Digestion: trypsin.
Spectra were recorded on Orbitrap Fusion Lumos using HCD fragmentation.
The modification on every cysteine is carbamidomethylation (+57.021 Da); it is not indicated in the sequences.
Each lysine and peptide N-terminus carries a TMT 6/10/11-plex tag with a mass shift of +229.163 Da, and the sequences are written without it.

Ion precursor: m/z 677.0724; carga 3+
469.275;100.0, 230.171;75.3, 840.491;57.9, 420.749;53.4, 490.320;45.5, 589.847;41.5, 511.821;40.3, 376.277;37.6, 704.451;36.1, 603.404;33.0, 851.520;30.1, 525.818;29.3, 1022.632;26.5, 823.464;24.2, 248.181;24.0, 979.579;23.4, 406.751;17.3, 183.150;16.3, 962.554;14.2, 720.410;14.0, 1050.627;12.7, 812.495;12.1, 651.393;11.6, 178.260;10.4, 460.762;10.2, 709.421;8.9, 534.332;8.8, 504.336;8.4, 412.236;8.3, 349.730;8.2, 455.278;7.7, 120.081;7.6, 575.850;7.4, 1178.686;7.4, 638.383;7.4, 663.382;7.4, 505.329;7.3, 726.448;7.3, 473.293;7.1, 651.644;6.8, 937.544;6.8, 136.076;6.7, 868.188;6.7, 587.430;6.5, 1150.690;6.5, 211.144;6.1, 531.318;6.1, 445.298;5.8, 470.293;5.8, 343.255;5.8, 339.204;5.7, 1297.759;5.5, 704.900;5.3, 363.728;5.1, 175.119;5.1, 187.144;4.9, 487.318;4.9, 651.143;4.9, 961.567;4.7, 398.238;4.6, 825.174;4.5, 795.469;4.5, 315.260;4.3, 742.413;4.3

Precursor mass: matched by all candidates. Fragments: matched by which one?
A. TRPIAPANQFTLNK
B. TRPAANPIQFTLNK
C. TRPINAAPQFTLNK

B
b and y ions matched to peaks: 12 for A, 18 for B and 12 for C.

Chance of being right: 99%
Assigned peaks: 469.275 -> b7++, 230.171 -> cleaved tag, 840.491 -> b6, 420.749 -> b6++, 490.320 -> y2, 589.847 -> b9++, 376.277 -> y1, 704.451 -> y4, 603.404 -> y3, 851.520 -> y5, 525.818 -> b8++, 1022.632 -> a8, 823.464 -> b6-NH3, 979.579 -> y6, 183.150 -> internal-PI-CO, 962.554 -> y6-NH3, 1050.627 -> b8, 812.495 -> a6, 460.762 -> b7-NH3++, 709.421 -> b5-NH3, 412.236 -> b6-NH3++, 120.081 -> immonium F, 1178.686 -> b9, 638.383 -> b4-NH3, 663.382 -> b10++, 726.448 -> b5, 473.293 -> y2-NH3, 937.544 -> b7, 1150.690 -> a9, 211.144 -> internal-PI, 470.293 -> b2-NH3, 339.204 -> internal-PIQ, 704.900 -> b11-H2O++, 363.728 -> b5++, 487.318 -> b2, 961.567 -> y6-H2O